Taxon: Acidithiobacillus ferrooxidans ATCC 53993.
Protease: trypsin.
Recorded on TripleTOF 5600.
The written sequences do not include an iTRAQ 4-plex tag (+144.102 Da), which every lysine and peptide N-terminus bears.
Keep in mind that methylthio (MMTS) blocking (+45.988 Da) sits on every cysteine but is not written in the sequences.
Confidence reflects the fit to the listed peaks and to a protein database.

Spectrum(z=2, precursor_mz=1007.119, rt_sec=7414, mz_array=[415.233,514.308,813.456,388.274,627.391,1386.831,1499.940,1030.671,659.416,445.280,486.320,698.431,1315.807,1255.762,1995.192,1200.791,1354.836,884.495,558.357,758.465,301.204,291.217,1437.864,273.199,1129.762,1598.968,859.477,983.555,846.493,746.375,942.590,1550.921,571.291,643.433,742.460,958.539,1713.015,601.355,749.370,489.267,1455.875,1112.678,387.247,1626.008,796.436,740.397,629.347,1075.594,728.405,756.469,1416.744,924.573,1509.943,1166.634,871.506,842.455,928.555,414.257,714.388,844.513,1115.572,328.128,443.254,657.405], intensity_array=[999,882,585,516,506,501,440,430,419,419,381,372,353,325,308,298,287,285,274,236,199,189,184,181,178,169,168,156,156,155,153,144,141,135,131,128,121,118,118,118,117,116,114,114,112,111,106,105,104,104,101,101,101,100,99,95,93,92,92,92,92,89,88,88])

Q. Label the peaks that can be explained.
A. a2 273.199, y1 291.217, b2 301.204, a3 387.247, y2 388.274, y3 445.280, b4 514.308, b5 627.391, y5 659.416, b6 698.431, b7-17 796.436, b7 813.456, b8 884.495, b9 983.555, y7 1030.671, y8 1129.762, y9 1200.791, b10 1255.762, y10 1315.807, b11 1354.836, y11 1386.831, b12-18 1437.864, b12 1455.875, y12 1499.940, b13-18 1550.921, b14 1626.008

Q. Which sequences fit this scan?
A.
#1 GVNVLADAVKVTLGPK	99%

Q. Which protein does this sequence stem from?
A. Chaperonin GroEL (groEL, B5EN19), residues 19 to 34.